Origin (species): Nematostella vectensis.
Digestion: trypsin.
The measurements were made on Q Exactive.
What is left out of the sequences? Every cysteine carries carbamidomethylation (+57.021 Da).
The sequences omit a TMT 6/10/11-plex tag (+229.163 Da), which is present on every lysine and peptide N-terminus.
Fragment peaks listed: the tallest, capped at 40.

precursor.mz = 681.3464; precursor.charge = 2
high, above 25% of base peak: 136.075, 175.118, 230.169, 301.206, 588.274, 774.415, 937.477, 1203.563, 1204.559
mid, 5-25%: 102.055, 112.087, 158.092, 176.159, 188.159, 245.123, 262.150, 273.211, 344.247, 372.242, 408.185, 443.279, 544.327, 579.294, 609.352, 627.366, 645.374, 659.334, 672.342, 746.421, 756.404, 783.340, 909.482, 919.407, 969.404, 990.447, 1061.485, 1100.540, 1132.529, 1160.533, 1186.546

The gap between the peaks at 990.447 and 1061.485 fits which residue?
They sit 71.038 apart, and that matches alanine (A) (residue mass 71.037).

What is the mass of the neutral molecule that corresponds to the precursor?
Applying (m/z − 1.00728) × 2 yields 1360.678 Da.

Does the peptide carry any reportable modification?
Negative.

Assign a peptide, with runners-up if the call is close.
AAATTEYYSR, probability 99%

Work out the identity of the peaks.
  102.055 imm(E)
  112.087 imm(R-NH3)
  136.075 imm(Y)
  158.092 y(1)-NH3
  175.118 y(1)
  230.169 whole tag
  245.123 y(2)-NH3
  262.150 y(2)
  273.211 a(1)
  301.206 b(1)
  344.247 a(2)
  372.242 b(2)
  408.185 y(3)-NH3
  443.279 b(3)
  544.327 b(4)
  588.274 y(4)
  627.366 b(5)-H2O
  645.374 b(5)
  672.342 parent-H2O++
  746.421 a(6)
  756.404 b(6)-H2O
  774.415 b(6)
  909.482 a(7)
  919.407 y(7)
  937.477 b(7)
  990.447 y(8)
  1061.485 y(9)
  1100.540 b(8)

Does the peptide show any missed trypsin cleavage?
No site was missed.

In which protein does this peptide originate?
Pyruvate dehydrogenase E1 component subunit alpha (NEMVEDRAFT_v1g233533, A7SRY1), residues 239 to 248.

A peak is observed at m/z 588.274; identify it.
m/z 588.274 is identified as y(4), representing the last 4 residues (YYSR), charge 1+.

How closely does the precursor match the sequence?
The m/z should be 681.3486 in theory, so the error is -3.2 ppm.